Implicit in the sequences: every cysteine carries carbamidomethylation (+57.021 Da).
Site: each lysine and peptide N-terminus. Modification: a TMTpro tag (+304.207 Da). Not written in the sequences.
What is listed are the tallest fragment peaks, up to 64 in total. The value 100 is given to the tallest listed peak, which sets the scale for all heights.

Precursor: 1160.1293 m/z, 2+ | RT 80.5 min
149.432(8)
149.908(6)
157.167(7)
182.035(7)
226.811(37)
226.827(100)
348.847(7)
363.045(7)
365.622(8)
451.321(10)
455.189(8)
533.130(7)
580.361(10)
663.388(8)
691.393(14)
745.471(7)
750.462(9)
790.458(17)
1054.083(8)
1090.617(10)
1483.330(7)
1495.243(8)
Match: GDTLVATQMSNFGLEK (good, 90%)
Formula: C89[13C]14H169N21[15N]4O32S | Monoisotopic mass: 2318.2437 Da | Precursor mass error: +0.1 ppm | Explained intensity: 23% | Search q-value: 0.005 | Protein: Phosphoglucosamine mutase (glmM, Q6MLS4) | Location: 288-303 | Species: Bdellovibrio bacteriovorus | Measured neutral mass: 2318.244 Da
Identified fragments:
149.432(8) (?)
149.908(6) (?)
157.167(7) (?)
182.035(7) (?)
226.811(37) (?)
226.827(100) (?)
348.847(7) (?)
363.045(7) (?)
365.622(8) (?)
451.321(10) (y1+)
455.189(8) (?)
533.130(7) (?)
580.361(10) (y2+)
663.388(8) (?)
691.393(14) (b4+)
745.471(7) (?)
750.462(9) (y4+)
790.458(17) (b5+)
1054.083(8) (?)
1090.617(10) (b8+)
1483.330(7) (?)
1495.243(8) (?)

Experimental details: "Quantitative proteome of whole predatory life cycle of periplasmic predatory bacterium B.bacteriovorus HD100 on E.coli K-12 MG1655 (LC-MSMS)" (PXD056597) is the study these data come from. Species sampled: Bdellovibrio bacteriovorus HD100. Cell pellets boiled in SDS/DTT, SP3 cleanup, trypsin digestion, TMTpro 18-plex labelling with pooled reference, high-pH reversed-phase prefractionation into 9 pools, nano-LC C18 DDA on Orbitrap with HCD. Sample details: strain: HD100 and K-12 MG1655; material: cell pellet; genotype: wild type; medium: Ca/HEPES buffer. Peptides were generated by digestion with trypsin. Measurements were performed with Orbitrap Fusion Lumos as the instrument.